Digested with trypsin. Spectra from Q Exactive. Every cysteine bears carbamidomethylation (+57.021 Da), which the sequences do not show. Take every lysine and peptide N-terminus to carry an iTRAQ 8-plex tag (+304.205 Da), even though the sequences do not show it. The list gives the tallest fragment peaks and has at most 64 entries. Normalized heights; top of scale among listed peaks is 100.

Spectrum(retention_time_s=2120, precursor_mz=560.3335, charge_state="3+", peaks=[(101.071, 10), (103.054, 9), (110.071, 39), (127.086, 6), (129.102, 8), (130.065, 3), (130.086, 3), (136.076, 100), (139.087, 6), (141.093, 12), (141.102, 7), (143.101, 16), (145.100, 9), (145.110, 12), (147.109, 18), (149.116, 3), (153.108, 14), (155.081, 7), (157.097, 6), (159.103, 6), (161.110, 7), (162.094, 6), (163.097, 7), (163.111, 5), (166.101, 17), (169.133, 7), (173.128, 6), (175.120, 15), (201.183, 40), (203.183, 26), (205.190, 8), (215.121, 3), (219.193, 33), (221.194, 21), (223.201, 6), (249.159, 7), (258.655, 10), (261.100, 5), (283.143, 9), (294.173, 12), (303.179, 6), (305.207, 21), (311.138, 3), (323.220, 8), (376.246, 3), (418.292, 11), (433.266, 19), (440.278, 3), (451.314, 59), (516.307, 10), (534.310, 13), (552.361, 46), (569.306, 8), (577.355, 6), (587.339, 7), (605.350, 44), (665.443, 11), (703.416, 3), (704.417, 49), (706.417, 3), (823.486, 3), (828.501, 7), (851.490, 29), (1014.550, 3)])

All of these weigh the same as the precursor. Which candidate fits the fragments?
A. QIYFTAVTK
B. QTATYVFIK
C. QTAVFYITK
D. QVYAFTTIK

Choice C, QTAVFYITK. Ion matches (b and y): 3 for A, 5 for B, 10 for C and 4 for D.

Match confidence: 0.99
Interpreted peaks: 136.08 = Imm-Y; 451.31 = y(1); 704.42 = b(4); 552.36 = y(2); 605.35 = b(3); 851.49 = b(5); 305.21 = intact tag; 433.27 = b(1); 534.31 = b(2); 665.44 = y(3); 516.31 = b(2)-H2O; 101.07 = Imm-Q; 283.14 = internal-FY-CO; 828.50 = y(4); 587.34 = b(3)-H2O; 577.36 = a(3); 311.14 = internal-FY; 1014.55 = b(6); 823.49 = a(5)